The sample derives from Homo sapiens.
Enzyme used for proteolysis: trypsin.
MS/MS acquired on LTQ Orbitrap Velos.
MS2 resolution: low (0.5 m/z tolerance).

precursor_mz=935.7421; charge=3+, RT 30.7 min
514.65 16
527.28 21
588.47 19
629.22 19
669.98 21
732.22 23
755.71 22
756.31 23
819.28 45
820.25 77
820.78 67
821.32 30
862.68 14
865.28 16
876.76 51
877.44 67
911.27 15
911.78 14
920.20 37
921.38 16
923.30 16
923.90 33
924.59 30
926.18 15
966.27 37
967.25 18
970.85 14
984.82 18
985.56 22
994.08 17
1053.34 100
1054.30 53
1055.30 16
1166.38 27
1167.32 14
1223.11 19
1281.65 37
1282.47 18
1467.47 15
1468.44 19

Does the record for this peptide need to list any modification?
No reportable modification.

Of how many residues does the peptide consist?
Its length is 24 residues.

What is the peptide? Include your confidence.
SRPANHCVYFYGDEISFSCHETSR [firm]

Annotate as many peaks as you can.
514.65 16 b9++
527.28 21 y9++
588.47 19 b10++
629.22 19 y5+
669.98 21 b11++
732.22 23 y6+
755.71 22 unknown
756.31 23 b13++
819.28 45 y7+
820.25 77 b14++
820.78 67 unknown
821.32 30 unknown
862.68 14 unknown
865.28 16 b8+
876.76 51 b15++
877.44 67 unknown
911.27 15 b16-H2O++
911.78 14 unknown
920.20 37 b16++
921.38 16 unknown
923.30 16 unknown
923.90 33 unknown
924.59 30 unknown
926.18 15 unknown
966.27 37 y8+
967.25 18 y8+ iso1
970.85 14 y16++
984.82 18 b17-H2O++
985.56 22 unknown
994.08 17 b17++
1053.34 100 y9+
1054.30 53 y9+ iso1
1055.30 16 unknown
1166.38 27 y10+
1167.32 14 y10+ iso1
1223.11 19 unknown
1281.65 37 y22++
1282.47 18 unknown
1467.47 15 y13+
1468.44 19 unknown